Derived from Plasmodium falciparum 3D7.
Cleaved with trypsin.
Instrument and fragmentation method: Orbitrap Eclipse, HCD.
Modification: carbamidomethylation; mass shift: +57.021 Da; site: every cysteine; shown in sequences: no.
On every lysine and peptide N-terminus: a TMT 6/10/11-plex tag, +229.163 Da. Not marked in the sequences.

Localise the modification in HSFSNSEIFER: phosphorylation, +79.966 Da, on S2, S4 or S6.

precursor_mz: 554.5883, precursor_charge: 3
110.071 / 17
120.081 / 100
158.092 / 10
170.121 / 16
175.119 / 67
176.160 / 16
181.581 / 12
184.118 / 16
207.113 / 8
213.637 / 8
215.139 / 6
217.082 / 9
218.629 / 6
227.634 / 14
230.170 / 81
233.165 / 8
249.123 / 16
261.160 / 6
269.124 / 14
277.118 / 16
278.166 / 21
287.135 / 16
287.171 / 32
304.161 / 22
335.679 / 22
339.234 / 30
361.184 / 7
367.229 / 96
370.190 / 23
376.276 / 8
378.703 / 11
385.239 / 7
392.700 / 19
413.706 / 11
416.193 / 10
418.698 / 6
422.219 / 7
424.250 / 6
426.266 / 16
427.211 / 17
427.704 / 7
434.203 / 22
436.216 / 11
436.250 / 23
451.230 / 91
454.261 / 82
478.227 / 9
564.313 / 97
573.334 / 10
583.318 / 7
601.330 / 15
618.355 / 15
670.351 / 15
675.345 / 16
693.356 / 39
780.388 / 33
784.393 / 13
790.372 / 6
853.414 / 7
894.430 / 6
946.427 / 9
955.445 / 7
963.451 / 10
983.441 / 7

b2^2 at 227.634, b2 at 454.261 and b3 at 601.330 can be explained by S4 but not by S2. The site that agrees with y6 at 780.388 and y7 at 894.430 is S4 and not S6. The modification resides on S4; written in full, HSFS[Phospho]NSEIFER.

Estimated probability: 0.99
Labelled peaks:
110.071 → immonium H
120.081 → immonium F
158.092 → y1-NH3
175.119 → y1
184.118 → b1^2
217.082 → internal SE
218.629 → b2-H2O^2
227.634 → b2^2
230.170 → cleaved tag
233.165 → internal IF-CO
249.123 → internal FE-CO
261.160 → internal IF
277.118 → internal FE
287.135 → y2-NH3
304.161 → y2
335.679 → b4-H3PO4^2
339.234 → a1
367.229 → b1
392.700 → b5-H3PO4^2
426.266 → a2
434.203 → y3-NH3
436.216 → b6-H3PO4^2
436.250 → b2-H2O
451.230 → y3
454.261 → b2
564.313 → y4
573.334 → a3
583.318 → b3-H2O
601.330 → b3
670.351 → b4-H3PO4
675.345 → y5-H2O
693.356 → y5
780.388 → y6
784.393 → b5-H3PO4
894.430 → y7
963.451 → y8-H3PO4